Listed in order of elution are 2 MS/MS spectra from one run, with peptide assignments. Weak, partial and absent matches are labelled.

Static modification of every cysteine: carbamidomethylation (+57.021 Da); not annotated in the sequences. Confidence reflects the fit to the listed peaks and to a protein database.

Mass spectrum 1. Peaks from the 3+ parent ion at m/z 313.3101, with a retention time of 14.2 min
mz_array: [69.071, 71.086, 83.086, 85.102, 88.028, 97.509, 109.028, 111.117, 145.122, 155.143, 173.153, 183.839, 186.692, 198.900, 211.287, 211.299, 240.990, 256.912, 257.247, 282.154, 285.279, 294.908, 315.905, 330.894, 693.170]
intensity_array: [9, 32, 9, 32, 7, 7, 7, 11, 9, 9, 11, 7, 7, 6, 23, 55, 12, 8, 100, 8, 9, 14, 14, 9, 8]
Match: no reliable match

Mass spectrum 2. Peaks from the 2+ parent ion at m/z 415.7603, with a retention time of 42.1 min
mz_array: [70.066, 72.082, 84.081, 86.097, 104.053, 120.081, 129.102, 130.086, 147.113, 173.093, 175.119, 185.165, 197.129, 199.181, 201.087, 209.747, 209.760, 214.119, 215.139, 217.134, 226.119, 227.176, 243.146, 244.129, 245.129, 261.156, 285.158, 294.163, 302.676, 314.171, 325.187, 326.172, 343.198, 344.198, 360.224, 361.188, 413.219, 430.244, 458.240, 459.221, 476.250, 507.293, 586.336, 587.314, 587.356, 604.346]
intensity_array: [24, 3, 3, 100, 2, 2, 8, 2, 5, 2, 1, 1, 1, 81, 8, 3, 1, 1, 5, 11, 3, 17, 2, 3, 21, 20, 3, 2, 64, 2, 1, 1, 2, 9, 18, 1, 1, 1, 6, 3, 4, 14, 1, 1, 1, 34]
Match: no peptide assigned

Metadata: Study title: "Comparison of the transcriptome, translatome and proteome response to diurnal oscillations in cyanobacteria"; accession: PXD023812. Sample organism: Synechocystis sp. PCC 6803 substr. GT-I. The digesting enzyme was trypsin. Mass spectrometer Q Exactive HF, fragmentation HCD.